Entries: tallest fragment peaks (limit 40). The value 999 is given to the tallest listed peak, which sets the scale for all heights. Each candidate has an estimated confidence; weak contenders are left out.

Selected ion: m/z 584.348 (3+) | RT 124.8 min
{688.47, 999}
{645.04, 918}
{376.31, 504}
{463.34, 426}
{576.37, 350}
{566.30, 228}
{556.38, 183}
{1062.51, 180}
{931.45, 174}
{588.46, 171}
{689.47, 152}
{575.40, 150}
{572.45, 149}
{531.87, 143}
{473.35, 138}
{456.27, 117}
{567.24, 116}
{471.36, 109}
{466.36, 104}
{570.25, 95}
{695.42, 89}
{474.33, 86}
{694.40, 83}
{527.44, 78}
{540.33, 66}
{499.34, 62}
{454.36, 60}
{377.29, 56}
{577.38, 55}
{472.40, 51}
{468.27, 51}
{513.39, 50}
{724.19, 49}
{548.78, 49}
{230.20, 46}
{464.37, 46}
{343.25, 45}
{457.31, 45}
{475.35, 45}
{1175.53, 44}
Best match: (tmt)-LLQTMDMIISK(tmt), probability 0.99
Modified residues: a TMT 6/10/11-plex tag on the N-terminus and a TMT 6/10/11-plex tag on K11; Chemical formula: C72[13C]8H141N15[15N]2O21S2; Theoretical neutral mass: 1750.0138 Da; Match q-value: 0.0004; From protein: Golgi pH regulator (Gpr89, Q8BS95); Location: 193-203; Taxon: Mus musculus; Precursor neutral mass: 1750.022 Da; Order not shown by the fragments: Q3-M5
Fragment ions:
y1	376.31
y2	463.34
y3	576.37
y4	689.47
y6++	468.27
b1	343.25
b2	456.27
b6	931.45
b6++	466.36
b7	1062.51
b7++	531.87
b8	1175.53
b8++	588.46
b9++	645.04
b10++	688.47
y8-H2O++	575.40
b3-H2O	566.30
a3	556.38
y1 isotope	377.29
y2 isotope	464.37
y3 isotope	577.38

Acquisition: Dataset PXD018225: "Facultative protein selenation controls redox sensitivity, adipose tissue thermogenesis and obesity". This sample is of Mus musculus origin. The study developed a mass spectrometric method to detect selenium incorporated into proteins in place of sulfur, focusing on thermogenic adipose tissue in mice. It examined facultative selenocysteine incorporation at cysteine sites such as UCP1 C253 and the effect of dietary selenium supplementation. Proteins were digested with trypsin. The instrument in this experiment was LTQ Orbitrap Velos; ions were fragmented by CID. The fragment scans are low resolution (about ±0.5 m/z).